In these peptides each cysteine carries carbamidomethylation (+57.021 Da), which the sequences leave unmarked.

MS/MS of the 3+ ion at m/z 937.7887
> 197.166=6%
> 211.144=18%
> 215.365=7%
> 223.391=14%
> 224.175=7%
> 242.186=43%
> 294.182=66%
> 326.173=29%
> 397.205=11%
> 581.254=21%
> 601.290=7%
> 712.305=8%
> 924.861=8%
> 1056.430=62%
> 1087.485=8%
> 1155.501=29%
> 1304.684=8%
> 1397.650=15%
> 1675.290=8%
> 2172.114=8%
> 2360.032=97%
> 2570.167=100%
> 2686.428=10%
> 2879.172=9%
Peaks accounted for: 294.182 is y2 +FK, 581.254 is y5 +GDD, 712.305 is y6 +M, 1056.430 is y9 +SEQ, 1155.501 is y10 +V, 1397.650 is y12 +NK, 1087.485 is y19 2+, 2360.032 is y21 +DA, 2570.167 is y23 +PI, 242.186 is b2 +KL, 224.175 is b2-H2O, 211.144 is internal LP, 326.173 is internal PID, 397.205 is internal PIDA
Suggested sequence: KLPIDASDLQDAFNKVSEQMGDDFK
P(correct): 90%
Precursor mass error: +0.4 ppm; Share of listed intensity explained: 86%; Backbone bonds with an ion: 9 of 24; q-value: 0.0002; Protein match: Putative molybdopterin biosynthesis protein MoeB (NVIE_020560, A0A060HS36); Residues: 20-44; Taxon: Nitrososphaera viennensis; Precursor neutral mass: 2810.344 Da; Order not shown by the fragments: K1-L2, P3-I4, D5-A6, S7-F13, N14-K15, S17-Q19, G21-D23, F24-K25

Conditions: In terms of species, the sample is from Nitrososphaera viennensis EN76. The sample: strain: EN76; material: cells; treatment: copper limitation (TETA chelator); time: 13 days; extract: TRIzol protein extract. Digestion enzyme: trypsin. Run on Q Exactive Plus. Fragment peaks have been charge-reduced to 1+ wherever their charge could be determined.